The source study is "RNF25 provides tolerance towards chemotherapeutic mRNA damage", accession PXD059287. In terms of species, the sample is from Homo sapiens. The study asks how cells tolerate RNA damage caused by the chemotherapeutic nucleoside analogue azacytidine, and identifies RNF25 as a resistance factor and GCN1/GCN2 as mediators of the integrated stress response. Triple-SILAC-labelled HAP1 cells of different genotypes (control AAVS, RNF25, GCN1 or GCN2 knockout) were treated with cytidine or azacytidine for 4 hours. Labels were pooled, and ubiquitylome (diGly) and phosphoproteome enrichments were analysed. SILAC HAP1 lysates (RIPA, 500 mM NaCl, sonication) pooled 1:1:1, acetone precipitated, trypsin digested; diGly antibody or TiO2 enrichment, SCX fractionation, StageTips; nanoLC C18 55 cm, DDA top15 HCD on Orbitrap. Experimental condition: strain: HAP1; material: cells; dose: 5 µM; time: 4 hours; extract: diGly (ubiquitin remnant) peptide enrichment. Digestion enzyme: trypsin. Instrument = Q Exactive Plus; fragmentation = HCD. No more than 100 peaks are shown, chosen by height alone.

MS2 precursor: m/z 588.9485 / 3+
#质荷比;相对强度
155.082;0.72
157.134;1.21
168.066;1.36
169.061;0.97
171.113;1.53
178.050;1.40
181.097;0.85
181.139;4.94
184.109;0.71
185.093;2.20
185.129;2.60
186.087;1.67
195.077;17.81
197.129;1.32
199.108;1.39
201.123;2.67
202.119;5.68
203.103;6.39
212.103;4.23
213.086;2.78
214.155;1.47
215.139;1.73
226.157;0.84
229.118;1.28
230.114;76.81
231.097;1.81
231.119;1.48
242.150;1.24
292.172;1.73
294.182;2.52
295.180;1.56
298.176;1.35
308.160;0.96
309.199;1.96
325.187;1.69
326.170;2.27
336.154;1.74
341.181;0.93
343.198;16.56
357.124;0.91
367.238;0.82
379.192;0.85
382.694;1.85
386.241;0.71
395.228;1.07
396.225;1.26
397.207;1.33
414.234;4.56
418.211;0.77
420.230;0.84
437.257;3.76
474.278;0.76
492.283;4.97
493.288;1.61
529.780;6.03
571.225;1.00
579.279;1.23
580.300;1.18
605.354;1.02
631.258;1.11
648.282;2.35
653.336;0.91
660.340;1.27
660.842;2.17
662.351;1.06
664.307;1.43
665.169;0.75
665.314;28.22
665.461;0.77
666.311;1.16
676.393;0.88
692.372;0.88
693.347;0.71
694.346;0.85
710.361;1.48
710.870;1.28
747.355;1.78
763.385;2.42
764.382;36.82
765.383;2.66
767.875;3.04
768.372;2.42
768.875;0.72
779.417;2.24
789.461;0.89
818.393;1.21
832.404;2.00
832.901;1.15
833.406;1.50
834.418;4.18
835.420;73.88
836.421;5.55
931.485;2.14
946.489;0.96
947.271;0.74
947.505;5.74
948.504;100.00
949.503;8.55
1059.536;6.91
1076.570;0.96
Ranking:
* TEDNGPKEDSSLPTFK (confidence 0.90)
Modifications: none; Monoisotopic mass: 1763.8214 Da; Mass error: +1.3 ppm; Explained intensity: 7%; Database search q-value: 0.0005; Protein's organism: Homo sapiens; Observed mass: 1763.824 Da; Stretches of unproven order: G5-D9, S10-L12, F15-K16
Matched peaks:
203.10 a2
213.09 b2-H2O
231.10 b2
294.18 y2
395.23 y3
474.28 y4-H2O
492.28 y4
493.29 y4 13C
653.34 y12²⁺
710.36 y13²⁺
767.88 y14²⁺
768.37 y14²⁺ 13C
768.88 y14²⁺ 13C2
779.42 y7
832.40 y15²⁺
832.90 y15²⁺ 13C
833.41 y15²⁺ 13C2